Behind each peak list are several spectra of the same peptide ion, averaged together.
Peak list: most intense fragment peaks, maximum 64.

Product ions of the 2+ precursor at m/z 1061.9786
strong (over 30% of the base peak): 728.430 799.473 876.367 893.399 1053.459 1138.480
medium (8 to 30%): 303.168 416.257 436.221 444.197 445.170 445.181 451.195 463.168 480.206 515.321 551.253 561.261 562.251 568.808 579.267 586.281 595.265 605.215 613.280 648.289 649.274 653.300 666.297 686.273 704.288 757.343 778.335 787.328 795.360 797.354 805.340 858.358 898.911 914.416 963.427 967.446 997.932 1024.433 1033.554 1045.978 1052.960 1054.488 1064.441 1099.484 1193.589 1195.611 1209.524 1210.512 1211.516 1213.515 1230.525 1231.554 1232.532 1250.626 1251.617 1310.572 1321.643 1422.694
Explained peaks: y4 = 436.221, y5 +N(+0.98) = 551.253, y9 = 893.399, y10 +M = 1024.433, y12 +GG = 1138.480, y13 +A = 1209.524, y14 +T = 1310.572, y20++ = 997.932, b4 = 480.206, b5 +V = 579.267, b6 +S = 666.297, b8 +FT = 914.416, b11 +AGG = 1099.484, b12 +M = 1230.525, y8-H2O = 778.335, y9-NH3 = 876.367, y11-NH3 = 1064.441, b4-NH3 = 463.168, b5-H2O = 561.261, b5-NH3 = 562.251, b6-H2O = 648.289, b6-NH3 = 649.274, b7-H2O = 795.360, b9-H2O = 967.446, b12-NH3 = 1213.515, parent-H2O++ = 1052.960, parent-NH3++ = 1053.459, y13 isotope = 1210.512, y13 2nd isotope = 1211.516
Candidate sequences:
* QSYTVSFTAGGMPSGTN(+0.98)GFGR [very high]
Monoisotopic mass: 2121.9426 Da | Matched intensity: 54% | Cleavages seen: 11 of 20 | Residues the ladder does not order: S2-T4, P13-T16, G18-R21

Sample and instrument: Sampled organism(s): Zea mays. Fragmentation = CID.